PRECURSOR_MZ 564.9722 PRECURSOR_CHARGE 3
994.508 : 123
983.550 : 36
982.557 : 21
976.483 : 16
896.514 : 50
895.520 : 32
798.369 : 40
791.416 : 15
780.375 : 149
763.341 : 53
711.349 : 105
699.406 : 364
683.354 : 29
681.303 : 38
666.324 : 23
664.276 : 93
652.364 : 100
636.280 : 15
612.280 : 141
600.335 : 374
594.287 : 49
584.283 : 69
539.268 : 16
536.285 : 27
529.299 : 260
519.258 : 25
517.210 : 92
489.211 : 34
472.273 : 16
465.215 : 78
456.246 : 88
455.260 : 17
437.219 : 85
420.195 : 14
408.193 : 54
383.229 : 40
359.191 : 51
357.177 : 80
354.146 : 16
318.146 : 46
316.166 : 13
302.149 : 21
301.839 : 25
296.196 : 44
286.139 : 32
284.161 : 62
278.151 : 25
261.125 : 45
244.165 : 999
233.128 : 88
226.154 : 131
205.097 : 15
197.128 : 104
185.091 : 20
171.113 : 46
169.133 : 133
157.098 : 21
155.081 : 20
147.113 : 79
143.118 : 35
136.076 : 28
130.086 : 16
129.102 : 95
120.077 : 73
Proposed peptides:
* FGPYFVSPVVAGLDPK (almost certain)
Molecular formula: C83H121N17O21 | Precursor mass error: +1.5 ppm | Explained intensity: 82% | Backbone bonds with an ion: 13 of 15 | Protein match: Proteasome component PUP3 (SMACR_04582, A0A8S9A1E6) | Location: 86-101 | Species: Sordaria macrospora | Order not shown by the fragments: F1-G2, P8-V9
Peak assignments:
| m/z | ion |
|---|---|
| 129.102 | y1-H2O |
| 130.086 | y1-NH3 |
| 136.076 | imm Y |
| 143.118 | internal-VA-CO |
| 147.113 | y1 |
| 155.081 | internal-GP |
| 157.098 | internal-SP-CO |
| 169.133 | internal-PV-CO |
| 171.113 | internal-VA |
| 185.091 | internal-SP |
| 197.128 | internal-PV |
| 205.097 | b2 |
| 226.154 | y2-H2O |
| 233.128 | internal-PY-CO |
| 244.165 | y2 |
| 261.125 | internal-PY |
| 284.161 | internal-VSP |
| 286.139 | internal-GLD |
| 296.196 | internal-PVV |
| 302.149 | b3 |
| 318.146 | internal-GPY |
| 357.177 | internal-AGLD |
| 359.191 | y3 |
| 383.229 | internal-VSPV |
| 408.193 | internal-PYF |
| 437.219 | a4 |
| 465.215 | b4 |
| 472.273 | y4 |
| 529.299 | y5 |
| 584.283 | a5 |
| 594.287 | internal-PYFVS |
| 600.335 | y6 |
| 612.280 | b5 |
| 683.354 | a6 |
| 699.406 | y7 |
| 711.349 | b6 |
| 780.375 | b7-H2O |
| 895.520 | y9 |
| 976.483 | b9-H2O |
| 982.557 | y10 |
| 994.508 | b9 |

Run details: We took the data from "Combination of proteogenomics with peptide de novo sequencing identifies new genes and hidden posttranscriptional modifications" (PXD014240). Sample species: Sordaria macrospora. Experimental condition: strain: R19027 (wild type); genotype: wild type; genome: PRJNA391581; material: mycelium; time: 7 days; medium: BMM liquid medium; method: trypsin digestion, pH 8. The proteins had been digested by trypsin.